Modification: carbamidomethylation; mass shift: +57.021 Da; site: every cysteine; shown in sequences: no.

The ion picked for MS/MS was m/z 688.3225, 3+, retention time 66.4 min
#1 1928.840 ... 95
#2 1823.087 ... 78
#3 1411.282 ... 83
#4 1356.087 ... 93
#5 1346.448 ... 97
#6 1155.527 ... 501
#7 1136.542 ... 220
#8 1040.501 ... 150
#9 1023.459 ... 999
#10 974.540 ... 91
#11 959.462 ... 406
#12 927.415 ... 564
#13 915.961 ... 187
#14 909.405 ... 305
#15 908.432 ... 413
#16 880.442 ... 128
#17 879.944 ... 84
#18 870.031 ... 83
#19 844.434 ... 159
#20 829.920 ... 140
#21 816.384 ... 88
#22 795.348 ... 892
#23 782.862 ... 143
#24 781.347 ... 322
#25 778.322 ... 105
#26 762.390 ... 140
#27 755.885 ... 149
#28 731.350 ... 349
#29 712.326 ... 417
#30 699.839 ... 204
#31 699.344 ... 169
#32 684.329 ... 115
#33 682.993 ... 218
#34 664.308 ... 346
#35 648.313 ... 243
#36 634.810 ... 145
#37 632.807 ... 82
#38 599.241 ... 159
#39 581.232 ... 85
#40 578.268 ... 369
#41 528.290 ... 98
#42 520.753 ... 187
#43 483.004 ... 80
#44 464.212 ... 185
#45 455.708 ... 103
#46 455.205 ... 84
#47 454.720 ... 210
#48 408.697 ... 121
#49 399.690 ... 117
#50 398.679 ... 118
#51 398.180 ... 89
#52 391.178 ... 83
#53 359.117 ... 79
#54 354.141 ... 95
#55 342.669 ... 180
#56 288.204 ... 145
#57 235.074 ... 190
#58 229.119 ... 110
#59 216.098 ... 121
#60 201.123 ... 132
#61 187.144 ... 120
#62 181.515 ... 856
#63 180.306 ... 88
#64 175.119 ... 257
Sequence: DTHSTGLSQIDIMNDM(+15.99)LR - 50%; alternatively DTHSTGLSQIDIM(+15.99)NDMLR - 50%
These differ only in where the modification sits.
Organism: Chlamydomonas reinhardtii
Peak assignments, taking the likeliest candidate:
175.119: y1
201.123: int. LS
216.098: int. SQ
229.119: int. ID
288.204: y2
354.141: b3
391.178: b8-H2O^2
398.180: y6^2
454.720: y7^2
455.205: b9-H2O^2
464.212: b9^2
520.753: b10^2
578.268: b11^2
581.232: b6-H2O
599.241: b6
632.807: y10^2
634.810: b12^2
664.308: y5
684.329: a7
712.326: b7
731.350: y6-CH4SO
778.322: y6-NH3
781.347: b8-H2O
795.348: y6
844.434: y7-CH4SO
908.432: y7
909.405: b9-H2O
927.415: b9
959.462: y8-CH4SO
1023.459: y8
1040.501: b10
1136.542: y9
1155.527: b11

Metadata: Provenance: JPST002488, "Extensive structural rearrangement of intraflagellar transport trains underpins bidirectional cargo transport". Biological source: Chlamydomonas reinhardtii. Sample conditions: strain: CC-4422 (dhc1b-3, mt+); genotype: dhc1b-3 temperature-sensitive dynein-2 heavy chain mutant; material: cilia; treatment: 34 °C for 10 hours, in situ DSSO cross-linking; medium: Tris-acetate-phosphate (TAP); extract: DSSO cross-linked peptides, size exclusion chromatography fraction; fraction: SEC C4. For digestion, trypsin was used. Which instrument? Orbitrap Eclipse.